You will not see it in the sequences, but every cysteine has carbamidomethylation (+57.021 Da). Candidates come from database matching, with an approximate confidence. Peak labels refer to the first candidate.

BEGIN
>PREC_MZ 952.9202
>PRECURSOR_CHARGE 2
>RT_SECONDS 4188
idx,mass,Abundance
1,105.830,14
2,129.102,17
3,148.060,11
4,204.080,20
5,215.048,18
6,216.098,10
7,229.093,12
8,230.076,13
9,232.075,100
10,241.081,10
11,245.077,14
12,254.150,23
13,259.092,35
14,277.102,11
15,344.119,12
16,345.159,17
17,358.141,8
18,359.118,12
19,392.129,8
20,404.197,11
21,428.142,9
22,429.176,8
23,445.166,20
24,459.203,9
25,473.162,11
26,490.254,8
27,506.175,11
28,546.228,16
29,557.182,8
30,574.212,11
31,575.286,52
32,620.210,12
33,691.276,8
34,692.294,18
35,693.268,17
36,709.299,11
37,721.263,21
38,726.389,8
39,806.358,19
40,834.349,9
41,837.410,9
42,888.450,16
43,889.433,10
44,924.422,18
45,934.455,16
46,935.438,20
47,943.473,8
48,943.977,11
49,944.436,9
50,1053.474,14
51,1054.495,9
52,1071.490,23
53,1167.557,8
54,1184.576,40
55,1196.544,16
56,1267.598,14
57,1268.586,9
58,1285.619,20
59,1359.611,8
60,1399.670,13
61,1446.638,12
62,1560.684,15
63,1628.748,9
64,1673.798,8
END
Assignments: 148.060 y1 | 277.102 y2 | 392.129 y3 | 506.175 y4 | 620.210 y5 | 721.263 y6 | 834.349 y7 | 1196.544 y10 | 1359.611 y11 | 1446.638 y12 | 1560.684 y13 | 232.075 b2 | 345.159 b3 | 459.203 b4 | 546.228 b5 | 709.299 b6 | 924.422 b8 | 1071.490 b9 | 1184.576 b10 | 1285.619 b11 | 1399.670 b12 | 1628.748 b14 | 259.092 y2-H2O | 1053.474 b9-H2O | 1167.557 b10-NH3 | 1268.586 b11-NH3 | 806.358 b14-NH3²⁺ | 204.080 a2 | 216.098 internal-TN | 229.093 internal-NN | 230.076 internal-ND | 245.077 internal-DE | 344.119 internal-NND | 359.118 internal-NDE | 445.166 internal-TNND | 473.162 internal-NNDE
Best match: ACLNSYKSFLTNNDEE [confident]
PTMs: only the fixed ones | Elemental formula: C80H121N21O31S | Backbone bonds with an ion: 13 of 15 | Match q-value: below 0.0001 | Protein match: Na(+)-translocating NADH-quinone reductase subunit C (nqrC, A0A415AQY6) | Protein positions: 213-228 | Protein's organism: Bacteroides intestinalis | Neutral mass: 1903.826 Da

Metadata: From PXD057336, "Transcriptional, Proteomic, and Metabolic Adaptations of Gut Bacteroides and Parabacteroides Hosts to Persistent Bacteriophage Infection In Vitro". Protease for the digest: trypsin. Mass spectrometer: Orbitrap Exploris 480. Fragmentation method: HCD.